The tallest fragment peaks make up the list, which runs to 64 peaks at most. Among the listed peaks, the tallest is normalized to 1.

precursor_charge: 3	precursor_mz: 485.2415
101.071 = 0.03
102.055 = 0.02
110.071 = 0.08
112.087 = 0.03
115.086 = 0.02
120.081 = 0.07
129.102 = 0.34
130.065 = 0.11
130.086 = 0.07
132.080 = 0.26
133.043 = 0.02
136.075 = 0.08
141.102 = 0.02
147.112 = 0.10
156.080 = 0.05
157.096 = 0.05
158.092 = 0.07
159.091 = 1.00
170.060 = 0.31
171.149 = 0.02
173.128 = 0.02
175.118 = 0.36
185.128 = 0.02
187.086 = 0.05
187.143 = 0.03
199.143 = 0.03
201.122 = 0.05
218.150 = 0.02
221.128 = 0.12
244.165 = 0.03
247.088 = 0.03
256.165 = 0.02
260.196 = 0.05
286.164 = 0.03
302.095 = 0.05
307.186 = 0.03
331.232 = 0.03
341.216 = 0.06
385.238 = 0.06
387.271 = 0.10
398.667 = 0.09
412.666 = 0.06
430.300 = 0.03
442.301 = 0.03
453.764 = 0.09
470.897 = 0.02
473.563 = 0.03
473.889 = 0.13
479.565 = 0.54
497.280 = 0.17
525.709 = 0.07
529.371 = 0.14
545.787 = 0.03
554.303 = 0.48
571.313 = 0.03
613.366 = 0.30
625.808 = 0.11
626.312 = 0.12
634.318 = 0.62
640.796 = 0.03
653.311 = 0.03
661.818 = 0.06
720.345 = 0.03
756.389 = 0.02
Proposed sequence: WC[Carbamidomethyl]NSHRPELVR
Reliability: confident
Mods: carbamidomethylation on C2; Molecular formula: C62H96N22O17S; From protein: Aldo-keto reductase family 1 member C1 (AKR1C1, Q04828); Protein positions: 86-96; Organism: Homo sapiens; Order not shown by the fragments: P7-E8, L9-V10
Interpreted peaks: y1 at 175.118; y3 at 387.271; y5 at 613.366; y5^2+ at 307.186; y6^2+ at 385.238; y7^2+ at 453.764; y8^2+ at 497.280; y9^2+ at 554.303; y10^2+ at 634.318; y1-NH3 at 158.092; y9-NH3^2+ at 545.787; y10-NH3^2+ at 625.808; b6-NH3^2+ at 412.666; b8-NH3^2+ at 525.709; precursor-NH3^3+ at 479.565; E immonium at 102.055; H immonium at 110.071; R-NH3 immonium at 112.087; C(cam) immonium at 133.043; W immonium at 159.091; y10-NH3^2+ isotope at 626.312

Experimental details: The sample material stems from Homo sapiens. Conditions of this sample: run type: fraction series; strain: MHCC97H; material: cells; health: hepatocellular carcinoma; method: Q Exactive, data-dependent LC-MS/MS. Dissociation method: HCD.